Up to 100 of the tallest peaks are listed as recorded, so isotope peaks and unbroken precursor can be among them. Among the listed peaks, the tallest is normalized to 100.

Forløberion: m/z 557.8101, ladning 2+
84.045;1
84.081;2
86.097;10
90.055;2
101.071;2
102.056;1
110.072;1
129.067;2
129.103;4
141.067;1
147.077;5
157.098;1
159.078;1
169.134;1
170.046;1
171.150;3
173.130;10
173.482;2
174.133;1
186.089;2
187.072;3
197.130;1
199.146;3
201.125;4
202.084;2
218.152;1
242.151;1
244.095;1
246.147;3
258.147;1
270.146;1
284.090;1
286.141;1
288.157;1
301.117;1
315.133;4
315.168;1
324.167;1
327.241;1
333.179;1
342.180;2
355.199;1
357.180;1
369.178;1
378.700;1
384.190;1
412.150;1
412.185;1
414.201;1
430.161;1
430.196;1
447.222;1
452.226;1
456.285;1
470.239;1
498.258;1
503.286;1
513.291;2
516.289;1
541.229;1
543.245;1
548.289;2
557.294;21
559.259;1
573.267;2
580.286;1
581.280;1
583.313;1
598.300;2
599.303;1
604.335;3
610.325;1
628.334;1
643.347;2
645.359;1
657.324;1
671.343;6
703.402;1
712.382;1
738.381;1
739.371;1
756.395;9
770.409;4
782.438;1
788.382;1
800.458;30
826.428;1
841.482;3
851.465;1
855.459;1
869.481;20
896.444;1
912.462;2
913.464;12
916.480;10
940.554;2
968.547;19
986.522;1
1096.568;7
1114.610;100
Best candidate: VVKEGDQIVGA, 99%
Error: +2.4 ppm; Share of listed intensity explained: 30%; Bond coverage: 8 of 10; Protein match: Neuroblast differentiation-associated protein AHNAK (AHNAK, Q09666); Position in protein: 48-58; Taxon: Homo sapiens; Order taken from the database: G5-D6
Marked peaks:
* 869.481 = b8
* 968.547 = b9
* 86.097 = imm L/I
* 916.480 = y9
* 756.395 = b7
* 147.077 = y2
* 246.147 = y3
* 841.482 = a8
* 171.150 = a2
* 199.146 = b2
* 129.067 = y2-H2O
* 101.071 = imm Q
* 513.291 = b10^2
* 84.081 = imm K-NH3
* 90.055 = y1
* 940.554 = a9
* 851.465 = b8-H2O
* 456.285 = b4
* 788.382 = y8
* 301.117 = internal-GDQ
* 738.381 = b7-H2O
* 102.056 = imm E
* 84.045 = imm E-H2O
* 628.334 = b6
* 430.161 = internal-EGDQ
* 378.700 = b7^2
* 430.196 = internal-KEGD
* 315.168 = internal-KEG
* 739.371 = b7-NH3
* 327.241 = b3
* 357.180 = internal-DQI
* 414.201 = internal-GDQI
* 610.325 = b6-H2O
Probable second peptide in the scan: SLSNIQQHSV [z=2] - b2 201.125, b3 288.157, y3 342.180, y4 470.239, y5 598.300, b6 643.347, y8 912.462

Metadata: The sample was prepared from Homo sapiens. Conditions of this sample: run type: fraction series; strain: SK-N-MC expressing HLA-A*02:01; material: cells; health: Ewing sarcoma; treatment: untreated; extract: HLA class I peptides (bb7.2 immunoprecipitation); fraction: 2. The peptides were measured without protease digestion. Tandem mass spectra were obtained on Orbitrap Fusion.